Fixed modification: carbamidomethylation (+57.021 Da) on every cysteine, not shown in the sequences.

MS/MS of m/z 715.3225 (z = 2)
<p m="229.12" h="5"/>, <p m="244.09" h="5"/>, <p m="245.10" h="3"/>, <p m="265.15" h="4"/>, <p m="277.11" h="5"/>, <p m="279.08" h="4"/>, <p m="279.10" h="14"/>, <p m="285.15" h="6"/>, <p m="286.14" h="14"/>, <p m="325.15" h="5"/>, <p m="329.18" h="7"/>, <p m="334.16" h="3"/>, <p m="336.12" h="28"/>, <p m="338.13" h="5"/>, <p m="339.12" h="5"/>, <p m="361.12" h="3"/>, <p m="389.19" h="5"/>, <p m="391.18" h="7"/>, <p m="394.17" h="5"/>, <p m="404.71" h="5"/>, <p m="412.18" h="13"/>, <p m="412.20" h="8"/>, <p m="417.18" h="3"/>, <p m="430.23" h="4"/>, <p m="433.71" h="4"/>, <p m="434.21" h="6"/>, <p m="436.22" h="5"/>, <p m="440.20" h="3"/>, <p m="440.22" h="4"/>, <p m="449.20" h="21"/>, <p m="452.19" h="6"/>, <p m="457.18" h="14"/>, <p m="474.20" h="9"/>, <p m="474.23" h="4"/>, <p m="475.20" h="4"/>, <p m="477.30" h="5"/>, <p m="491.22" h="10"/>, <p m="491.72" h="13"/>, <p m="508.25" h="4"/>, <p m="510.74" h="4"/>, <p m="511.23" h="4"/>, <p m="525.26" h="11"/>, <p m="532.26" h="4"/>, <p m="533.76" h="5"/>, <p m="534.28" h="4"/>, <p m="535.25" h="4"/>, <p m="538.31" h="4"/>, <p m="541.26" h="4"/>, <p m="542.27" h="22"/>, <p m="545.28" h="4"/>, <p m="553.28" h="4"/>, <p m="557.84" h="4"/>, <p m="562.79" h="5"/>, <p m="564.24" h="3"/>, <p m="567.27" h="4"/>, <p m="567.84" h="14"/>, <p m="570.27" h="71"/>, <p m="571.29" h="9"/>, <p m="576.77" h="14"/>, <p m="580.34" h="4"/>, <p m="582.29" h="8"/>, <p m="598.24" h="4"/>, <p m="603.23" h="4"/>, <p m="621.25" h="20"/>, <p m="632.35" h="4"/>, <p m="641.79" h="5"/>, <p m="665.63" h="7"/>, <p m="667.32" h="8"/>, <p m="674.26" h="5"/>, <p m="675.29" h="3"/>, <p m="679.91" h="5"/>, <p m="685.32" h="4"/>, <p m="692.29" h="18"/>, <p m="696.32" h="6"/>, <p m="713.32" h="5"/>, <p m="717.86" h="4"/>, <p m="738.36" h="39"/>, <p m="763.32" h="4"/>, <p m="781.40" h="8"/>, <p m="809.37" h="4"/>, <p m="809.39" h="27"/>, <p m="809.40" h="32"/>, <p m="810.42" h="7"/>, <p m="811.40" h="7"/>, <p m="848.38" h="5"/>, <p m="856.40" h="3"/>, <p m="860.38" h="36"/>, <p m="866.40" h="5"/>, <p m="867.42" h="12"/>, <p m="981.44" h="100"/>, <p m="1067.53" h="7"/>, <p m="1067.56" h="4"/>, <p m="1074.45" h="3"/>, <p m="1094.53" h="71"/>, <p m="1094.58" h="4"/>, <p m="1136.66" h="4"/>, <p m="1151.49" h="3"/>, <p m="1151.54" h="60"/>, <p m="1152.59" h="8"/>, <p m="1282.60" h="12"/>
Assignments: 279.10: y2, 336.12: y3, 449.20: y4, 564.24: y5, 621.25: y6, 692.29: y7, 763.32: y8, 860.38: y9, 457.18: b4, 570.27: b5, 667.32: b6, 738.36: b7, 809.40: b8, 866.40: b9, 433.71: b9++, 981.44: b10, 491.22: b10++, 1094.53: b11, 1151.54: b12, 1282.60: b13, 641.79: b13++, 567.27: b12-H2O++, 542.27: a5, 781.40: a8, 229.12: internal-DL, 417.18: internal-DIGM
Best match: HFGDLPAAGDIGME
Match probability: 0.99
Runners-up: n/a
Modified residues: none
Elemental formula: C62H92N16O21S
Calculated mass: 1428.6344 Da
Intensity explained: 58%
Backbone bonds with an ion: 10 of 13
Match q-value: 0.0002
Organism: Caulobacter vibrioides
Specificity: one end was not made by the enzyme

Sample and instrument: Organism: Caulobacter vibrioides NA1000. Sample details: strain: NA1000; medium: PYE. Proteolysis: trypsin. Note that the instrument was timsTOF Pro.